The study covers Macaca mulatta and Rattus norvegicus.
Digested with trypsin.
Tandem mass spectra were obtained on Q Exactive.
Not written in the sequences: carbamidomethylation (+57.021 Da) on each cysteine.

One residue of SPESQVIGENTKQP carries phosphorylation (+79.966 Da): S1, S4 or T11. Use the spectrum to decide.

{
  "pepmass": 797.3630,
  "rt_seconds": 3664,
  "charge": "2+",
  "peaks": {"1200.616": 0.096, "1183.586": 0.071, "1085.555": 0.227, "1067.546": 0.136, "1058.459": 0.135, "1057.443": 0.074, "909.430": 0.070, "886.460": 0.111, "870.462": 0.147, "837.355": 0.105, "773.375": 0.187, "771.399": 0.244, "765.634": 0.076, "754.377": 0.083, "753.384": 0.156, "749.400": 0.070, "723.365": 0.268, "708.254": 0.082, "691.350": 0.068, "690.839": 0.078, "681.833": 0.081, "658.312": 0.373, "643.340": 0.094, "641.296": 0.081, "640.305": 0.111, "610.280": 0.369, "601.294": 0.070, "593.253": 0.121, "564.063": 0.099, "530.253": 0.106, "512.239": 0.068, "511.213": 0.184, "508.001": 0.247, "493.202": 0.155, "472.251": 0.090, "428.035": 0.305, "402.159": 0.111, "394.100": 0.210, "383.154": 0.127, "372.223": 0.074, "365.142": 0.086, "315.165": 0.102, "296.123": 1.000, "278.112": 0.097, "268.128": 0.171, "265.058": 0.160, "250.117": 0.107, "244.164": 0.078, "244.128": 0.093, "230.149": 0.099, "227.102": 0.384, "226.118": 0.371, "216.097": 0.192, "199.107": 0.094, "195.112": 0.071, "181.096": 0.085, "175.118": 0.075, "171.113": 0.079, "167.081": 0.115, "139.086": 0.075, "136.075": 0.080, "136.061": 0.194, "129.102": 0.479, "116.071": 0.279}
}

The location is S1: S[Phospho]PESQVIGENTKQP. The observation of b2 at 265.058, b3 at 394.100 and y11 at 1200.616 is consistent with S1 and inconsistent with S4. A modification at S1 accounts for b2 at 265.058, b3 at 394.100 and y7 at 773.375, whereas one at T11 does not.

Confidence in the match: firm, 99%
Matched peaks: 296.12 = b3-H3PO4; 227.10 = y2-NH3; 226.12 = y2-H2O; 610.28 = b6-H3PO4; 116.07 = y1; 723.37 = b7-H3PO4; 394.10 = b3; 773.38 = y7; 511.21 = b5-H3PO4; 265.06 = b2; 383.15 = b4-H3PO4; 167.08 = b2-H3PO4; 402.16 = GENT internal; 886.46 = y8; 315.17 = SQV internal; 1200.62 = y11; 244.13 = y2; 472.25 = NTKQ internal; 708.25 = b6; 690.84 = b13-H3PO4^2; 372.22 = y3; 1183.59 = y11-NH3; 909.43 = b9-H3PO4